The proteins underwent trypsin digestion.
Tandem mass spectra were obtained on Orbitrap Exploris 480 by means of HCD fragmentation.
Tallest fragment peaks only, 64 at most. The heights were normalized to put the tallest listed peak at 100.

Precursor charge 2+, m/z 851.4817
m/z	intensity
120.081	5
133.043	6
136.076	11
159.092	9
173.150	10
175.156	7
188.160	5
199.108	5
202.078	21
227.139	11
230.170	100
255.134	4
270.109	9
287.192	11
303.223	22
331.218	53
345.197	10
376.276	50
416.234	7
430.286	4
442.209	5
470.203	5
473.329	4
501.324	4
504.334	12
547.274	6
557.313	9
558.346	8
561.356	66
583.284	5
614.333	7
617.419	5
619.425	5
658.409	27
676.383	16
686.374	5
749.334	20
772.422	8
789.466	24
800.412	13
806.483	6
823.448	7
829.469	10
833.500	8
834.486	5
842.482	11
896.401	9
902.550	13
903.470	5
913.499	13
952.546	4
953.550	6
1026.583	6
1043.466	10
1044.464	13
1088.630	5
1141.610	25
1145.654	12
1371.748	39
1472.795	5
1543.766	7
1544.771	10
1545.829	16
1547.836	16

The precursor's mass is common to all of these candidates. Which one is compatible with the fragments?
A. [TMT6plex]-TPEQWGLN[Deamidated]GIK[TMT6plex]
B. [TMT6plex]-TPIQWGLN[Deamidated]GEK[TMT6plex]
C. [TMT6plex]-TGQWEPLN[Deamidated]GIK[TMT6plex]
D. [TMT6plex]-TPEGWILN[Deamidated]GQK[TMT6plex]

Select D ([TMT6plex]-TPEGWILN[Deamidated]GQK[TMT6plex]). Matched b and y ions stand at 6 for A, 4 for B, 4 for C and 17 for D.

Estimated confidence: confident, 99%
Marked peaks: [(230.170, "cleaved tag"), (561.356, "y3"), (331.218, "b1"), (376.276, "y1"), (1371.748, "y10"), (1141.610, "b8"), (789.466, "y5"), (303.223, "a1"), (676.383, "y4"), (902.550, "y6"), (800.412, "b5"), (913.499, "b6"), (1145.654, "y8"), (504.334, "y2"), (842.482, "p-H2O^2"), (557.313, "b3"), (159.092, "imm(W)"), (772.422, "a5"), (614.333, "b4"), (1026.583, "b7"), (470.203, "int PEGW"), (583.284, "int PEGWI"), (686.374, "y10^2"), (1088.630, "y7")]